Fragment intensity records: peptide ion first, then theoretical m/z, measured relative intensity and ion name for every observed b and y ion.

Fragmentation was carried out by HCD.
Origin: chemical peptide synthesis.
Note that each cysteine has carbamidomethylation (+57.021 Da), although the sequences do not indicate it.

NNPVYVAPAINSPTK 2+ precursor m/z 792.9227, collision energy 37
```text
(147.113) 80 = y1
(229.093) 569 = b2
(248.160) 70 = y2
(326.146) 470 = b3
(345.213) 420 = y3
(414.235) 110 = y8²⁺
(425.214) 110 = b4
(432.245) 350 = y4
(546.288) 390 = y5
(588.278) 30 = b5
(659.372) 170 = y6
(730.409) 70 = y7
(827.462) 999 = y8
(898.499) 679 = y9
(997.568) 310 = y10
(1160.631) 310 = y11
(1259.699) 70 = y12
(1356.752) 50 = y13
```

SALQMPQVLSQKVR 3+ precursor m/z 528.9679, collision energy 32
```text
(159.076) 190 = b2
(175.119) 60 = y1
(272.160) 80 = b3
(274.187) 20 = y2
(309.190) 10 = y5²⁺
(365.732) 10 = y6²⁺
(400.219) 40 = b4
(402.282) 30 = y3
(415.266) 10 = y7²⁺
(479.296) 50 = y8²⁺
(527.822) 999 = y9²⁺
(530.341) 30 = y4
(531.260) 20 = b5
(593.342) 420 = y10²⁺
(617.373) 210 = y5
(657.372) 80 = y11²⁺
(713.914) 60 = y12²⁺
(730.457) 240 = y6
(829.525) 190 = y7
(957.584) 70 = y8
(1054.637) 270 = y9
(1185.677) 30 = y10
```

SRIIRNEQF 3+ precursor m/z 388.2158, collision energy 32
```text
(166.086) 699 = y1
(244.140) 322 = b2
(313.708) 344 = b5²⁺
(357.224) 289 = b3
(370.730) 910 = b6²⁺
(435.251) 999 = b7²⁺
(470.309) 133 = b4
(499.281) 255 = b8²⁺
```

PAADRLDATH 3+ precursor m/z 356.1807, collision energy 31
```text
(156.077) 999 = y1
(169.097) 70 = b2
(257.124) 90 = y2
(328.162) 50 = y3
(356.690) 90 = y6²⁺
(370.190) 60 = b7²⁺
(405.709) 20 = b8²⁺
(414.204) 60 = y7²⁺
(443.188) 30 = y4
(449.723) 160 = y8²⁺
(485.241) 360 = y9²⁺
(556.273) 20 = y5
(739.373) 20 = b7
(810.410) 30 = b8
```

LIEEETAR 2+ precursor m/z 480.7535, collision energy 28
```text
(175.119) 30 = y1
(227.175) 410 = b2
(246.156) 40 = y2
(347.204) 70 = y3
(356.218) 40 = b3
(367.669) 10 = y6²⁺
(424.211) 50 = y7²⁺
(476.246) 100 = y4
(605.289) 200 = y5
(734.332) 999 = y6
(847.416) 100 = y7
```

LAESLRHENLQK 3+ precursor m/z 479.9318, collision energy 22
```text
(147.113) 20 = y1
(185.128) 190 = b2
(314.171) 20 = b3
(404.227) 10 = b7²⁺
(462.754) 10 = y7²⁺
(468.749) 10 = b8²⁺
(502.298) 10 = y4
(519.296) 30 = y8²⁺
(525.770) 10 = b9²⁺
(562.812) 170 = y9²⁺
(582.312) 20 = b10²⁺
(627.333) 999 = y10²⁺
(646.341) 60 = b11²⁺
(662.852) 679 = y11²⁺
```

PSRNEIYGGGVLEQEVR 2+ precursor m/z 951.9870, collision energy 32
```text
(175.119) 777 = y1
(274.187) 999 = y2
(341.193) 222 = b3
(531.289) 555 = y4
(584.279) 333 = b5
(697.363) 222 = b6
(815.397) 222 = b15²⁺
(859.945) 111 = y15²⁺
(860.426) 222 = b7
(929.505) 111 = y8
(986.527) 111 = y9
(1043.548) 555 = y10
(1130.559) 222 = b11
(1206.611) 777 = y11
(1319.695) 444 = y12
(1372.686) 444 = b13
(1448.738) 222 = y13
(1562.781) 333 = y14
(1629.787) 555 = b15
(1728.855) 222 = b16
```

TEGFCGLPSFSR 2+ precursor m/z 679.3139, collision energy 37
```text
(175.119) 100 = y1
(231.098) 350 = b2
(262.151) 50 = y2
(288.119) 290 = b3
(409.219) 30 = y3
(496.251) 50 = y4
(593.304) 999 = y5
(706.388) 90 = y6
(763.410) 509 = y7
(923.440) 529 = y8
(1070.509) 80 = y9
(1127.530) 350 = y10
```